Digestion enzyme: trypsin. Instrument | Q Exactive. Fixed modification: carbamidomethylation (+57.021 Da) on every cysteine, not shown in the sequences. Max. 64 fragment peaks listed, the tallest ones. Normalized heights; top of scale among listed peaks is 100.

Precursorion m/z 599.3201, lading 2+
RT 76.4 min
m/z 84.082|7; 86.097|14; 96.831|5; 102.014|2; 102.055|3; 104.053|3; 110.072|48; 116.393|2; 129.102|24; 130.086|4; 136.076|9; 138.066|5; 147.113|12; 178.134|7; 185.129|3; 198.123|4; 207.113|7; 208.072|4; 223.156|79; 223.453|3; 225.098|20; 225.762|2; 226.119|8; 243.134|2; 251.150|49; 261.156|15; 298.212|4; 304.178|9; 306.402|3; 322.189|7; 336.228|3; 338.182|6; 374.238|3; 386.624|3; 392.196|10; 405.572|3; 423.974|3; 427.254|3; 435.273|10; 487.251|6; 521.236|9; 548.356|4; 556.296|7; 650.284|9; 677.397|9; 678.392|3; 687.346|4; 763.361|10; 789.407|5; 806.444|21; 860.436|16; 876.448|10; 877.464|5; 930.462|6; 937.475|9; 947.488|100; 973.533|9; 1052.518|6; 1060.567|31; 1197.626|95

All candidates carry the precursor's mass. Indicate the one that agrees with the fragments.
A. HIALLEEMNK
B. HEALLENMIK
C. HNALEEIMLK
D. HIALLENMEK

A fits best. b and y ions matched in the spectrum: 16 for A, 2 for B, 2 for C and 12 for D.

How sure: very strong, 99%
Marked peaks:
immonium K-NH3	84.082
immonium L/I	86.097
immonium E	102.055
immonium M	104.053
immonium H	110.072
y1-H2O	129.102
y1-NH3	130.086
y1	147.113
IA internal	185.129
a2	223.156
LE internal	243.134
b2	251.150
y2	261.156
IAL internal	298.212
b3-H2O	304.178
b3	322.189
y3	392.196
ALLE internal	427.254
b4	435.273
y4	521.236
b5	548.356
y5	650.284
b6	677.397
y6	763.361
b7	806.444
y7	876.448
y8-NH3	930.462
b8	937.475
y8	947.488
y9	1060.567
precursor	1197.626